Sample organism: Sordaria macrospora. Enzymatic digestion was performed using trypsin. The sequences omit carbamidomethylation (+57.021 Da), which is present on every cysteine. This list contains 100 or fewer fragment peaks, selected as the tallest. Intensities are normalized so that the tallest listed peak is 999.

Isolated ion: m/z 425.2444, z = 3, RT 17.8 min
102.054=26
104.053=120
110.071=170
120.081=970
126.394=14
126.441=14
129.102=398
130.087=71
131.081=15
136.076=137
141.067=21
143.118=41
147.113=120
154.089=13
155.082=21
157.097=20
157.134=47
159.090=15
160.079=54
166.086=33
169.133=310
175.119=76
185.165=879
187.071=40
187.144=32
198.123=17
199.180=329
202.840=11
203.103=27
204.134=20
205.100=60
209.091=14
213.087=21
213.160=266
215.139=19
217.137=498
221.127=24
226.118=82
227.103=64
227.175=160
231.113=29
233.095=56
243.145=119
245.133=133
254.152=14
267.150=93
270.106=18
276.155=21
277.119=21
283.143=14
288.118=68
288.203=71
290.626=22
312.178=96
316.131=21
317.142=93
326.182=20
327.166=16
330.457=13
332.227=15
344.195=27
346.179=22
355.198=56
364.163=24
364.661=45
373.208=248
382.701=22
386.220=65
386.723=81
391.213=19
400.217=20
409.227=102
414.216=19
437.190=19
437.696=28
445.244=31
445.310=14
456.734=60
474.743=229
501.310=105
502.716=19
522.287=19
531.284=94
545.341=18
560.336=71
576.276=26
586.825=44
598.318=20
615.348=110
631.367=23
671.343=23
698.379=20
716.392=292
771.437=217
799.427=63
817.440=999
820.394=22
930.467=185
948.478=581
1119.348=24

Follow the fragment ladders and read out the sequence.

With a charge of 3+, the precursor at m/z 425.2444 amounts to 1272.711 Da as a neutral molecule.

y fragments, read from the C-terminus, starting with one water and one proton (19.018):
y1 147.113: +128.095 = K
y2 276.155: +129.042 = E
y3 373.208: +97.053 = P
y4 501.310: +128.102 = K
y5 615.348: +114.038 = N
y6 716.392: +101.044 = T
y7 817.440: +101.048 = T
y8 948.478: +131.038 = M
The gap from the last y ion to the whole peptide (MH+) is 325.24, which corresponds to a gap, not read here

These steps get as far as <325.24>MTTNKPEK, leaving the gaps open.

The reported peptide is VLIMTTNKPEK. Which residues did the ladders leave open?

325.24 = VLI (calculated 325.237)
Calculated mass 1272.711 Da; observed 1272.711 Da.

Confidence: secure
Ion assignments:
* 147.11 = y1
* 276.16 = y2
* 373.21 = y3
* 501.31 = y4
* 615.35 = y5
* 716.39 = y6
* 817.44 = y7
* 409.23 = y7²⁺
* 948.48 = y8
* 474.74 = y8²⁺
* 531.28 = y9²⁺
* 213.16 = b2
* 129.10 = y1-H2O
* 130.09 = y1-NH3
* 355.20 = y3-H2O
* 598.32 = y5-NH3
* 698.38 = y6-H2O
* 799.43 = y7-H2O
* 400.22 = y7-H2O²⁺
* 930.47 = y8-H2O
* 522.29 = y9-H2O²⁺
* 185.17 = a2
* 199.18 = int(LI-CO)
* 203.10 = int(TT)
* 205.10 = int(MT-CO)
* 209.09 = int(PE-H2O)
* 217.14 = int(IM-CO)
* 227.10 = int(PE)
* 227.18 = int(LI)
* 233.10 = int(MT)
* 243.15 = int(NK)
* 245.13 = int(IM)
* 326.18 = int(TNK-H2O)
* 344.20 = int(TNK)
* 346.18 = int(IMT)
* 445.24 = int(TTNK)
* 102.05 = immonium E
* 104.05 = immonium M